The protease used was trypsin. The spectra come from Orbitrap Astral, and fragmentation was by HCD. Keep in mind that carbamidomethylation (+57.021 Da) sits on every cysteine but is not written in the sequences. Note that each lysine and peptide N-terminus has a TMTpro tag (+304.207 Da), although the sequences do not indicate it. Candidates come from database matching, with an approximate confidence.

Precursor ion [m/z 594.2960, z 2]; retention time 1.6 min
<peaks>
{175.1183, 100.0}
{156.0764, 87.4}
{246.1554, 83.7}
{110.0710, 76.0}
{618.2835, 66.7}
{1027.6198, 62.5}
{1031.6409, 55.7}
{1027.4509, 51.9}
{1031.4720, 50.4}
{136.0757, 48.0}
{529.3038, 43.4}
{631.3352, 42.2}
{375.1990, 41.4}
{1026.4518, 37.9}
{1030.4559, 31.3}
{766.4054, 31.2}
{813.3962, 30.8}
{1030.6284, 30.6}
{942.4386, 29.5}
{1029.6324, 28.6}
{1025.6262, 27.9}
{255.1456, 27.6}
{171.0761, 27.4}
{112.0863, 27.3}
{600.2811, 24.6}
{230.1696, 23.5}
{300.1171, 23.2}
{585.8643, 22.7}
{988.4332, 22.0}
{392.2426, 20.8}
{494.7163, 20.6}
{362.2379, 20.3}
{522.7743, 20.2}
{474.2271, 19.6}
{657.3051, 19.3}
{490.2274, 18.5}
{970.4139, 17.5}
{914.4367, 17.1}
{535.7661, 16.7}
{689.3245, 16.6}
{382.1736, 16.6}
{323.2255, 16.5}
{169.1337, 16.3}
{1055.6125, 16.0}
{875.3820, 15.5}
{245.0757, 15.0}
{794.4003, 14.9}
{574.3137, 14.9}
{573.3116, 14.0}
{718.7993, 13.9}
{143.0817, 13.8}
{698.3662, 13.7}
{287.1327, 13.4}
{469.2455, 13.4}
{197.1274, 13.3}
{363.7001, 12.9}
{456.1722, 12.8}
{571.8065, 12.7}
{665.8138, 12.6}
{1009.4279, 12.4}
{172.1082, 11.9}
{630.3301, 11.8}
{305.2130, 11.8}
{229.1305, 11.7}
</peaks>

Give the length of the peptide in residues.
Number of residues: 7.

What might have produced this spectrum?
YTEDEAR (95%)

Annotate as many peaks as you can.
{"y1": 175.1183, "y2": 246.1554, "y3": 375.1990, "y4": 490.2274, "b3": 698.3662, "b4": 813.3962, "b5": 942.4386, "y2-NH3": 229.1305, "imm. R-NH3": 112.0863, "imm. Y": 136.0757, "whole tag": 305.2130}

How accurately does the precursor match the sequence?
Computed m/z 594.2968, giving -1.4 ppm error.

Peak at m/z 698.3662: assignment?
At m/z 698.3662 the ion is b3, which denotes the first 3 residues (YTE), charge 1+.